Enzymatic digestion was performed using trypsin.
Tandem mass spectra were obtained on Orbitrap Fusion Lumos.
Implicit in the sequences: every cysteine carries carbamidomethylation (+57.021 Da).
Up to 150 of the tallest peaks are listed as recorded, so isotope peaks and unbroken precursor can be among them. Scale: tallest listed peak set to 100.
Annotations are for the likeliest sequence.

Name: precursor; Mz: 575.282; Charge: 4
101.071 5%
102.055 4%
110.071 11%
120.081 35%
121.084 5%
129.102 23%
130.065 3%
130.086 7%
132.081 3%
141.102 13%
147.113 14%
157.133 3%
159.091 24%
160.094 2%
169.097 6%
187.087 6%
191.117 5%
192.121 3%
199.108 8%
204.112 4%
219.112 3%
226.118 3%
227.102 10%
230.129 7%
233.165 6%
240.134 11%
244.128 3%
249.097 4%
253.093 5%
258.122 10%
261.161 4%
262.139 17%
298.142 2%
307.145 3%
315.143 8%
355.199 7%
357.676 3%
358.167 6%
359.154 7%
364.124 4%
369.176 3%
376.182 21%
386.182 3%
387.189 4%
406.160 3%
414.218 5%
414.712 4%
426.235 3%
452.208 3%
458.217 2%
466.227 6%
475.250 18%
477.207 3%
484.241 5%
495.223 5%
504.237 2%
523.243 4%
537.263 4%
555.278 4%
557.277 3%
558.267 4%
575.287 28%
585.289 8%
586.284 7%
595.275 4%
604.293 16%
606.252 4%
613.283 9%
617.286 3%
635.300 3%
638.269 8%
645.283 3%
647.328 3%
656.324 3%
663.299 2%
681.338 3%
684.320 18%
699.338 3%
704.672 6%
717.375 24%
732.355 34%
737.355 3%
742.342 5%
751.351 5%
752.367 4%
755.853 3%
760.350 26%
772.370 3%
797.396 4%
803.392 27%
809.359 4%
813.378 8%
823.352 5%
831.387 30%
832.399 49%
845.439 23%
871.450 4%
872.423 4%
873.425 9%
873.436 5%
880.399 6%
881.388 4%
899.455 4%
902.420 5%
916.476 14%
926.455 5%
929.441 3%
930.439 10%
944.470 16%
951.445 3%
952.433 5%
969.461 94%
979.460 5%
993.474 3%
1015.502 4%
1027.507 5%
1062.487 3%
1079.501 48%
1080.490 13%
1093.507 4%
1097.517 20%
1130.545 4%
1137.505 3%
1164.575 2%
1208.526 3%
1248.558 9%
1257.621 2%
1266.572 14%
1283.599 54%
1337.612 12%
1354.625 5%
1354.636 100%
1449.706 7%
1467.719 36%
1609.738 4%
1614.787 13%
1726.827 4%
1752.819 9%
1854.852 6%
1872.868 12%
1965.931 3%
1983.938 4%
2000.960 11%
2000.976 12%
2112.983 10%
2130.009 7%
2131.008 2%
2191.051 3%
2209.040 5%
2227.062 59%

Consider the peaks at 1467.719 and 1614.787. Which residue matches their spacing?
For a gap of 147.068, the match is phenylalanine (F), with residue mass 147.068.

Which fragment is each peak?
147.113 y1; 262.139 y2; 376.182 y3; 475.250 y4; 604.293 y5; 717.375 y6; 832.399 y7; 969.461 y8; 1097.517 y9; 1283.599 y10; 1354.636 y11; 1467.719 y12; 1614.787 y13; 872.423 y14^2+; 1872.868 y15; 2000.976 y16; 2130.009 y17; 2227.062 y18; 169.097 b2; 298.142 b3; 426.235 b4; 555.278 b5; 684.320 b6; 831.387 b7; 944.470 b8; 1015.502 b9; 129.102 y1-18; 130.086 y1-17; 244.128 y2-18; 358.167 y3-18; 359.154 y3-17; 586.284 y5-18; 951.445 y8-18; 952.433 y8-17; 1079.501 y9-18; 1080.490 y9-17; 1266.572 y10-17; 1337.612 y11-17; 1449.706 y12-18; 1854.852 y15-18; 1983.938 y16-17; 2112.983 y17-17; 2209.040 y18-18; 537.263 b5-18; 813.378 b7-18; 926.455 b8-18; 656.324 b11-18^2+; 141.102 a2; 803.392 a7; 916.476 a8; 199.108 int. PE-28; 227.102 int. PE; 230.129 int. AW-28; 233.165 int. FL-28; 253.093 int. HD; 258.122 int. AW; 261.161 int. FL; 315.143 int. WQ; 355.199 int. PEK; 369.176 int. EKE-18; 386.182 int. AWQ; 387.189 int. EKE; 406.160 int. EEF; 484.241 int. PEKE; 495.223 int. HDLE; 523.243 int. AWQH; 613.283 int. PEKEE; 760.350 int. PEKEEF; 101.071 imm(Q); 102.055 imm(E); 110.071 imm(H); 120.081 imm(F); 159.091 imm(W); 121.084 imm(F) isotope; 160.094 imm(W) isotope; 2131.008 y17 isotope

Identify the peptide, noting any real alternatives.
1. APEKEEFLAWQHDLEVNDK (99%)

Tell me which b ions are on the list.
b2, b3, b4, b5, b6, b7, b8 and b9.

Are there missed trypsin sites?
Missed cleavages: 1; C-terminal to K4.

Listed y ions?
y1, y2, y3, y4, y5, y6, y7, y8, y9, y10, y11, y12, y13, y14, y15, y16, y17 and y18.